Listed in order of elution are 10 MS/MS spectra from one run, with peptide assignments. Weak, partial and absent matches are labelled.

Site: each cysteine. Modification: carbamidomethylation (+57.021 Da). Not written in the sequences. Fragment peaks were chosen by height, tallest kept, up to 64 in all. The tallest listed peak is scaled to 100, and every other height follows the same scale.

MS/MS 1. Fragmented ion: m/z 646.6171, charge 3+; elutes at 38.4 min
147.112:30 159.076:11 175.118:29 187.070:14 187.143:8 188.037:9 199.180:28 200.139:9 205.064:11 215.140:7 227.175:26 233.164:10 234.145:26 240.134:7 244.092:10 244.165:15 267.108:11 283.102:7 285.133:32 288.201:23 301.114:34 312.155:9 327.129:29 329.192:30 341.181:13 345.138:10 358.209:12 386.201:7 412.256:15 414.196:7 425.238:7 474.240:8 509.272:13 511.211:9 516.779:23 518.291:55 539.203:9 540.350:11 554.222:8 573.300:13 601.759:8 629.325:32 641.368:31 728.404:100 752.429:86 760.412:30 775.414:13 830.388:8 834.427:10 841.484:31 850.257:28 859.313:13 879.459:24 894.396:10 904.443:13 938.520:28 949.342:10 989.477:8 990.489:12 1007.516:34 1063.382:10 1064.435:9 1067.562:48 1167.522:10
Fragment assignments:
518.29: y5
629.33: y6-H2O
147.11: y1
760.41: y7
850.26: b7
234.15: y2
205.06: b2
1063.38: b9
949.34: b8
539.20: b5-CH4SO
Sequences that fit:
1) GM[Oxidation]TCHSCVNNIEGNISK via the M+1 peak	95%
Monoisotopic mass: 1935.8237 Da; Intensity explained: 19%; Organism: Mytilus edulis; Stretches of unproven order: G1-M2, T3-C7, I11-E12, G13-I15

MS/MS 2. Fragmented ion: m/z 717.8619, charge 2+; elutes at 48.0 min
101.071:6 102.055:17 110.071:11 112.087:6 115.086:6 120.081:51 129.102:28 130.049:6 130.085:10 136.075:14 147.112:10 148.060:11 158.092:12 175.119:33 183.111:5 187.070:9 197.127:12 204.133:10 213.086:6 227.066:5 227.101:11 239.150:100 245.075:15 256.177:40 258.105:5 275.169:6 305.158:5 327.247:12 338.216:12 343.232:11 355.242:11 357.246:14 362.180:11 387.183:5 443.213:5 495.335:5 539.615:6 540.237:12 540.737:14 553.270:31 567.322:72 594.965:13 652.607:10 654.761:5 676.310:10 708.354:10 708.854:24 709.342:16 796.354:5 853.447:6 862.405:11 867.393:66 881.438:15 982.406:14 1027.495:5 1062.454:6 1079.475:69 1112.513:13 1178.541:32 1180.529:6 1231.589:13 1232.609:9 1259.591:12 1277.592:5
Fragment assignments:
239.15: b2-NH3
567.32: b5
1079.48: y10
867.39: y8
120.08: immonium F
256.18: b2
175.12: y1
1178.54: y11
553.27: y5
708.85: parent-NH3++
102.06: immonium E
881.44: b8
540.74: y10++ 13C
982.41: y9
1112.51: b11
338.22: b3-NH3
158.09: y1-NH3
327.25: a3
197.13: internal-VP
540.24: y10++
1259.59: b12
362.18: y3-NH3
355.24: b3
708.35: parent-H2O++
187.07: internal-DA
213.09: internal-PD
1062.45: y10-NH3
112.09: immonium R-NH3
853.45: a8
305.16: y2-NH3
796.35: y7
Sequences that fit:
1) VRVPDANESSGFR via the M+1 peak	99%
Monoisotopic mass: 1432.7059 Da; Intensity explained: 71%; Organism: Mytilus edulis; Stretches of unproven order: V1-R2, N7-E8, S9-G11

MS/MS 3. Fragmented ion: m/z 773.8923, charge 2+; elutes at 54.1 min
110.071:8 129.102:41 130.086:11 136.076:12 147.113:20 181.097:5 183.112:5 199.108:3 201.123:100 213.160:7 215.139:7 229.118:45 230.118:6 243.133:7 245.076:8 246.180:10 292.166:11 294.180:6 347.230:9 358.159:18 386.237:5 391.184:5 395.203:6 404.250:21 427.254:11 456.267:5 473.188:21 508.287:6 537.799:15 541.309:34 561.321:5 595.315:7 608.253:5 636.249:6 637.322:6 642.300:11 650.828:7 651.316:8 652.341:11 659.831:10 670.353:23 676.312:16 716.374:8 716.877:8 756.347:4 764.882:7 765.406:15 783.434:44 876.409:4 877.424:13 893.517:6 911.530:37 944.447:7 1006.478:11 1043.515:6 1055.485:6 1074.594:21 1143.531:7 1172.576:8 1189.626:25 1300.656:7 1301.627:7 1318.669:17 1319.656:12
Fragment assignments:
201.12: a2
229.12: b2
783.43: y7
129.10: y1-H2O
911.53: y8
541.31: y5
1189.63: y10
670.35: y6
404.25: y4
473.19: b4
1074.59: y9
147.11: y1
358.16: b3
1318.67: y11
537.80: y9++
877.42: b7
136.08: immonium Y
1006.48: b8
130.09: y1-NH3
642.30: b11-H2O++
292.17: internal-YK
652.34: y6-H2O
659.83: y11++
246.18: y2
347.23: y3
716.88: y12++ 13C
110.07: immonium H
716.37: y12++
245.08: internal-ED
1172.58: y10-NH3
243.13: internal-LE
764.88: parent-H2O++
595.32: y10++
1301.63: y11-NH3
1143.53: b9
650.83: y11-H2O++
1300.66: y11-H2O
215.14: internal-LE-CO
636.25: b5
893.52: y8-H2O
508.29: internal-KIEH
395.20: internal-HGTV
456.27: y8++
608.25: a5
386.24: y4-H2O
Sequences that fit:
1) DLEDYKIEHGTVK	75%

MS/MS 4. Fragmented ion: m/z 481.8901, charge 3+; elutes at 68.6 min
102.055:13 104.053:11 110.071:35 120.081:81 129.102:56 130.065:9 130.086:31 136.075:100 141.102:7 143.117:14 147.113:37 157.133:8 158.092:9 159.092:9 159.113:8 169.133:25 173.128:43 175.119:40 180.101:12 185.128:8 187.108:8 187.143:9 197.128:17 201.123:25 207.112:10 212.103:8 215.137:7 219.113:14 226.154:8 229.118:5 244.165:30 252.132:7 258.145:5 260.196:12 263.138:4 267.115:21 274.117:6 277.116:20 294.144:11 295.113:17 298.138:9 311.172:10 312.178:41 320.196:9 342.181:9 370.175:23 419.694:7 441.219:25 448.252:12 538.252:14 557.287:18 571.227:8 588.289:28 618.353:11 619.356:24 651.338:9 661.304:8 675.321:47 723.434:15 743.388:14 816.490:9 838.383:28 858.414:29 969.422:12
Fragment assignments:
136.08: immonium Y
120.08: immonium F
675.32: y5
312.18: y2
175.12: y1
110.07: immonium H
838.38: y6
588.29: y4
169.13: internal-PV-CO
441.22: y3
267.12: internal-YM-CO
277.12: internal-FE
295.11: internal-YM
197.13: internal-PV
102.06: immonium E
969.42: y7
294.14: b3-NH3
104.05: immonium M
311.17: b3
158.09: y1-NH3
212.10: b2
419.69: y6++
263.14: internal-VY
Sequences that fit:
1) NPVYMYSFEHR via the M+1 peak	99%
Monoisotopic mass: 1441.6449 Da; Intensity explained: 50%; Organism: Mytilus edulis; Stretches of unproven order: N1-P2

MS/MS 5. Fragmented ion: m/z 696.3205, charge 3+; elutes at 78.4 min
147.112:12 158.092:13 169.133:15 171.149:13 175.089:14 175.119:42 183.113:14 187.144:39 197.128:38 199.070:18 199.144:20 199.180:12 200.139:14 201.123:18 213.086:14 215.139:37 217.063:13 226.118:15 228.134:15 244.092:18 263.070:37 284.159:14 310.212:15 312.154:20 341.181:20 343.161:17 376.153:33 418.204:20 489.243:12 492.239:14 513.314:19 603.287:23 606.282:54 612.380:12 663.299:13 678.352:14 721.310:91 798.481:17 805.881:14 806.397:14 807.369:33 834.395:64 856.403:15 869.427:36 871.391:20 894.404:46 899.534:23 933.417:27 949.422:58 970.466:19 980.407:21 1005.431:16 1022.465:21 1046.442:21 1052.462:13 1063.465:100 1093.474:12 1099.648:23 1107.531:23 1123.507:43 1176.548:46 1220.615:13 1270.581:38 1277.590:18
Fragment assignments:
175.12: y1
869.43: y7-CH4SO
933.42: y7
1107.53: y9-CH4SO
175.09: a2
1220.62: y10-CH4SO
158.09: y1-NH3
Sequences that fit:
1) MADQEQVLHTPM[Oxidation]EWAQR via the M+1 peak	40%

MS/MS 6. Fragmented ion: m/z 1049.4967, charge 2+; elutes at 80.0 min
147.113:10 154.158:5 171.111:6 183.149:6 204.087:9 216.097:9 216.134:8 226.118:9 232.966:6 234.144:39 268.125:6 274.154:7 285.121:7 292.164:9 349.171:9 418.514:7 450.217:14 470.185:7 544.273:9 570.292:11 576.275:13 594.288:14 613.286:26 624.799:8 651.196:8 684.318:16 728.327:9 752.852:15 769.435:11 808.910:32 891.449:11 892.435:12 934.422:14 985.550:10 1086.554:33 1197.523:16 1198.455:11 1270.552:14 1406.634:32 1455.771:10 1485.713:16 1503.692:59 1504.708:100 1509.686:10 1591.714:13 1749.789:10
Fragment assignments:
1503.69: y13
234.14: y2
1406.63: y12
613.29: y5
684.32: y6
594.29: b5
450.22: y4
934.42: y8
576.28: b5-H2O
570.29: internal-PPIFD
147.11: y1
349.17: y3
292.16: b2
216.13: y2-H2O
274.15: b2-H2O
Sequences that fit:
1) KYTNSPPIFDSYAYTDSK via the M+1 peak	99%
Monoisotopic mass: 2095.9739 Da; Intensity explained: 39%; Organism: Mytilus edulis; Stretches of unproven order: K1-Y2, T3-S5, P7-D10, S11-Y12

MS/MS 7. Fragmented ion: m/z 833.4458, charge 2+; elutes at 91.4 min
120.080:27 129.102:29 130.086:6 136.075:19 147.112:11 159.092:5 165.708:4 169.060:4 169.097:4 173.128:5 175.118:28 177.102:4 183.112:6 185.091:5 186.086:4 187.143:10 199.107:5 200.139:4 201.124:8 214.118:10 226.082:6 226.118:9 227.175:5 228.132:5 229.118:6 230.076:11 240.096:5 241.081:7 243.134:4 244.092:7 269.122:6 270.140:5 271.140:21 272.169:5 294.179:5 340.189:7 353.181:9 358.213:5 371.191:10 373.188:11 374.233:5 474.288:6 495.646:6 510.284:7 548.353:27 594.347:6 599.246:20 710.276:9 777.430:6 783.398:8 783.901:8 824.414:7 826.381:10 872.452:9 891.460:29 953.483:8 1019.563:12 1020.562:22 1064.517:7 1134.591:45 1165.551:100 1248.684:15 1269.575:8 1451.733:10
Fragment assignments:
1134.59: y9
891.46: y7
175.12: y1
120.08: immonium F
548.35: y4
1020.56: y8 13C
271.14: b3
1019.56: y8
214.12: b2
783.90: y13++ 13C
783.40: y13++
824.41: parent-NH3++
510.28: y8++
777.43: y6
Sequences that fit:
1) VNGFIDKNNDLLFR via the M+1 peak	99%
Monoisotopic mass: 1663.8682 Da; Intensity explained: 35%; Organism: Mytilus edulis; Stretches of unproven order: F4-I5, N9-D10, L11-F13

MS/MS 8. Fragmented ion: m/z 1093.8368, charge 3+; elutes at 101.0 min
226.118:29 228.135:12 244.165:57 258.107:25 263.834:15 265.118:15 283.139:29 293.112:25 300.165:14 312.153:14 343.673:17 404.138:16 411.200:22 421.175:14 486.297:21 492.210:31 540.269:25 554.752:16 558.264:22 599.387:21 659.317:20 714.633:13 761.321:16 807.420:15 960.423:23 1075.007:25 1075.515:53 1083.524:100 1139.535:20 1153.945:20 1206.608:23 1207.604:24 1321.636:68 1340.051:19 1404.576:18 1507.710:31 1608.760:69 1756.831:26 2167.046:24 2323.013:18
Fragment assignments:
1608.76: y13
1321.64: y11
244.17: y2
1075.52: y18-NH3++ 13C
492.21: b4
1507.71: y12
283.14: internal-PGQ
1075.01: y18-NH3++
258.11: internal-QE
293.11: internal-EY
1207.60: y10 13C
1206.61: y10
411.20: internal-PGQQ
558.26: internal-PGQQF
599.39: y5
659.32: internal-PGQQFT
265.12: internal-EY-CO
228.14: internal-IN
Sequences that fit:
1) FSQEYESIEPGQQFTWDNSNYEINKPK via the M+1 peak	90%
Monoisotopic mass: 3277.4840 Da; Intensity explained: 54%; Organism: Mytilus edulis; Stretches of unproven order: F1-E4, Y5-F14, N18-E22, I23-K25, P26-K27

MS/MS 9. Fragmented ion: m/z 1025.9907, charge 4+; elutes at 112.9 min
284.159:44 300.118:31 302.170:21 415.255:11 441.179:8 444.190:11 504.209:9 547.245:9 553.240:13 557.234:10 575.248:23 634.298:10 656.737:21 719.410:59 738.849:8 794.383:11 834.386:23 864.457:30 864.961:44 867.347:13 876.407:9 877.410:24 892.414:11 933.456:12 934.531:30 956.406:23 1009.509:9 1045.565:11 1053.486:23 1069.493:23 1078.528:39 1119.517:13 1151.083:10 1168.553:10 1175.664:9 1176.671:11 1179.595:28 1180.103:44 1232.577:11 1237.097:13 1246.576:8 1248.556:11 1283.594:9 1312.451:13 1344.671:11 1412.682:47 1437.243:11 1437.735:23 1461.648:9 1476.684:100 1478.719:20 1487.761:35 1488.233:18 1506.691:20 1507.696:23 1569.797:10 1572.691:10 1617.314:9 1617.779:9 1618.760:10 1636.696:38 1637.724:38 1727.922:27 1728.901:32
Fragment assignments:
719.41: y6
864.96: y15++ 13C
1180.10: y22++ 13C
1078.53: y30+++
300.12: b3-H2O
864.46: y15++
934.53: y8
1179.60: y22++
1727.92: y15
575.25: b5
1478.72: y28-NH3++
867.35: b7
1237.10: y23++
553.24: internal-PGPWD
415.26: y7-H2O++
1045.57: y9-NH3
1176.67: y10 13C
557.23: b5-H2O
1151.08: y21++
547.25: a5
1617.31: y30++
1175.66: y10
504.21: b4
Sequences that fit:
1) STEWAYEPYTGQTIDGPHNGPAPGPWDIQSKPSQLFK via the M+1 peak	55%
2) STEWAYEPYTGQTIDGPHN[Deamidated]GPAPGPWDIQSKPSQLFK	20%
3) STEWAYEPYTGQ[Deamidated]TIDGPHNGPAPGPWDIQSKPSQLFK	10%

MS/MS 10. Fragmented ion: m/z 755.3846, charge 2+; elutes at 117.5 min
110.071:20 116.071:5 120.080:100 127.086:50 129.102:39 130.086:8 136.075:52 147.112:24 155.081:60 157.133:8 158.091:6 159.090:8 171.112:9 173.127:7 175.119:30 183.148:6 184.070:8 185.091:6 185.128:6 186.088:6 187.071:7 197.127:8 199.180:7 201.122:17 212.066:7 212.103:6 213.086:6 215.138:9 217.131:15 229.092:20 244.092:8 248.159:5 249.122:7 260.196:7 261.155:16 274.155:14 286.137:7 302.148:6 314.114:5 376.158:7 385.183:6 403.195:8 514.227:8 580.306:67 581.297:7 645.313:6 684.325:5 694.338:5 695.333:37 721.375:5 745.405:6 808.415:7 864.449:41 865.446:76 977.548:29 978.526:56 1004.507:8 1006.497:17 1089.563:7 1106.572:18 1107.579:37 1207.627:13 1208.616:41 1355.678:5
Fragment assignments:
120.08: immonium F
865.45: y7
580.31: y4
155.08: b2
978.53: y8
136.08: immonium Y
127.09: a2
1208.62: y10
695.33: y5
1107.58: y9
175.12: y1
274.16: a3
171.11: internal-IG
403.20: b4
514.23: b5-H2O
249.12: internal-FT
808.42: y6
1089.56: y9-H2O
286.14: internal-GIN[Deamidated]
302.15: b3
158.09: y1-NH3
645.31: b6
385.18: b4-H2O
1355.68: y11
684.33: b7-H2O
Sequences that fit:
1) GPFTEIGIN[Deamidated]EYLR	98%
Monoisotopic mass: 1508.7511 Da; Error: +2.3 ppm; Intensity explained: 61%; Organism: Mytilus edulis; Stretches of unproven order: G1-P2, E10-L12

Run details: Material from Mytilus edulis was analysed. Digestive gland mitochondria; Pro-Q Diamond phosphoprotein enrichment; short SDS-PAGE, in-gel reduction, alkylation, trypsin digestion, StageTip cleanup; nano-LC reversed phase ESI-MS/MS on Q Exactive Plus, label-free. Enzyme: trypsin.